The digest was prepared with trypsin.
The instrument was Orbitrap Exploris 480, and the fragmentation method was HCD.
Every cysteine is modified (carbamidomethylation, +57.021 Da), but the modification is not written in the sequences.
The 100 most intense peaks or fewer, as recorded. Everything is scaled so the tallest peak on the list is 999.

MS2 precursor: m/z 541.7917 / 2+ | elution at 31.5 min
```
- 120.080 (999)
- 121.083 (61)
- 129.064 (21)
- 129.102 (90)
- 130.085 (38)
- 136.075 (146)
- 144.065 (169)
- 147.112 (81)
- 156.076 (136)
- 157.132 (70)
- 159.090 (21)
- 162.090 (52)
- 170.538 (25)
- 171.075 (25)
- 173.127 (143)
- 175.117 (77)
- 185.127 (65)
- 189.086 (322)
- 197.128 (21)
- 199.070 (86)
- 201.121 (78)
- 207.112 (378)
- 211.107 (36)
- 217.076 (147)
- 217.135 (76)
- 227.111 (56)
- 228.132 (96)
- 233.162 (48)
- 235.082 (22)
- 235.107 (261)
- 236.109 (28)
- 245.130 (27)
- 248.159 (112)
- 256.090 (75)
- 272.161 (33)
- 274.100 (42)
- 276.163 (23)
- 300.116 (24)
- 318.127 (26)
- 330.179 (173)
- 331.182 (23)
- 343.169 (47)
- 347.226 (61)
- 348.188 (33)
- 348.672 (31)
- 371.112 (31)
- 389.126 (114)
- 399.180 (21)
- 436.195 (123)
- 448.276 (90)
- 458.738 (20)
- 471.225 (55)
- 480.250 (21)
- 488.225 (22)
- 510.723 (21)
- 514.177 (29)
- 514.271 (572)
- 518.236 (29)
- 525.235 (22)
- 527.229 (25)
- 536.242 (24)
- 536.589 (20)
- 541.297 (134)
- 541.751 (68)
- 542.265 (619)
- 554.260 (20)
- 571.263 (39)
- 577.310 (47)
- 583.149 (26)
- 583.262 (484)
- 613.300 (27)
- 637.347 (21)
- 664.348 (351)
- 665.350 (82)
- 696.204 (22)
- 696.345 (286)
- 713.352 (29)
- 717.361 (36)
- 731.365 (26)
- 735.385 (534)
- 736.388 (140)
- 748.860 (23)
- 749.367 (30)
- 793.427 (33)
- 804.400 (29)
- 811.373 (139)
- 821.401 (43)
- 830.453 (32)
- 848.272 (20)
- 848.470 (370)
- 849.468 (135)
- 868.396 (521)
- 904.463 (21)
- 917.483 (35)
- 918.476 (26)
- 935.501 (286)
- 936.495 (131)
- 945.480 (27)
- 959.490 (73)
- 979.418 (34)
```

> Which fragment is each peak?
120.080 Imm-F | 121.083 Imm-F M+1 | 129.102 y1-18 | 130.085 y1-17 | 147.112 y1 | 157.132 internal LA-28 | 173.127 internal SL-28 | 185.127 internal LA | 201.121 internal SL | 207.112 a2 | 235.107 b2 | 236.109 b2 M+1 | 248.159 y2 | 272.161 internal SLA | 300.116 internal SET-18 | 318.127 internal SET | 330.179 b3-18 | 331.182 b3-18 M+1 | 347.226 y3 | 348.188 b3 | 448.276 y4 | 664.348 y6 | 665.350 y6 M+1 | 735.385 y7 | 736.388 y7 M+1 | 830.453 y8-18 | 848.470 y8 | 849.468 y8 M+1 | 917.483 y9-18 | 935.501 y9

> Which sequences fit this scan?
FSLASETVTK [99%]

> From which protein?
E3 ubiquitin-protein ligase UBR5 (ubr-5, G5EDT9), residues 446 to 455.

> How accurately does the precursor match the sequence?
+3.1 ppm, based on a calculated m/z of 541.7900.

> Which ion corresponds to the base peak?
The annotation at m/z 120.080 is Imm-F, which stands for the immonium ion of phenylalanine.